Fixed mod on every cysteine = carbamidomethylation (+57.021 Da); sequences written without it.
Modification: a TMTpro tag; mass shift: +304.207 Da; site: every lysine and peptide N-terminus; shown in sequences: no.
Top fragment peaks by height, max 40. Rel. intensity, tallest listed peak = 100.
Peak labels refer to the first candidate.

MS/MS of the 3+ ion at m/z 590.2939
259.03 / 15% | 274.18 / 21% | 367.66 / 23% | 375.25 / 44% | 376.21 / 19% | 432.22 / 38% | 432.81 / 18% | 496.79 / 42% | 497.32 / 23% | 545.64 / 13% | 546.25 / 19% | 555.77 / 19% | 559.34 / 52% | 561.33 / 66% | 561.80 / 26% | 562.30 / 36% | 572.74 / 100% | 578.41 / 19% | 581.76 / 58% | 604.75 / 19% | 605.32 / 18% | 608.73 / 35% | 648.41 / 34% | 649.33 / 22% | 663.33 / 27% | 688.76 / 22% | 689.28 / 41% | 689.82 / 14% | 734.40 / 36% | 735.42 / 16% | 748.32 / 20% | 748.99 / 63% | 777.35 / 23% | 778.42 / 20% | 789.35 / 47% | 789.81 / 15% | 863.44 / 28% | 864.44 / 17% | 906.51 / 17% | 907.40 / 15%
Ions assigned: 274.18 y2, 375.25 y3, 561.33 y4, 648.41 y5, 777.35 y6, 906.51 y7, 663.33 b4, 734.40 b5, 863.44 b6, 432.22 b6++, 496.79 b7++, 604.75 b9++, 748.32 b11++, 735.42 b5 13C, 864.44 b6 13C
Rank 1: ATDAAEEESWTVR
Confidence in the match: 99%
Modifications: only the fixed ones | Calculated mass: 1767.8600 Da | Share of listed intensity explained: 37% | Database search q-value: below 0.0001 | Protein's organism: Streptomyces formicae | Order taken from the database: A1-A4, V12-R13

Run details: Sample: Streptomyces formicae. Sample conditions: material: whole-cell biomass; medium: SFM agar; time: 5 days growth. The sample was digested using trypsin. MS/MS on Orbitrap Eclipse, fragmentation by CID. Expect fragment mass errors of up to 0.5 m/z.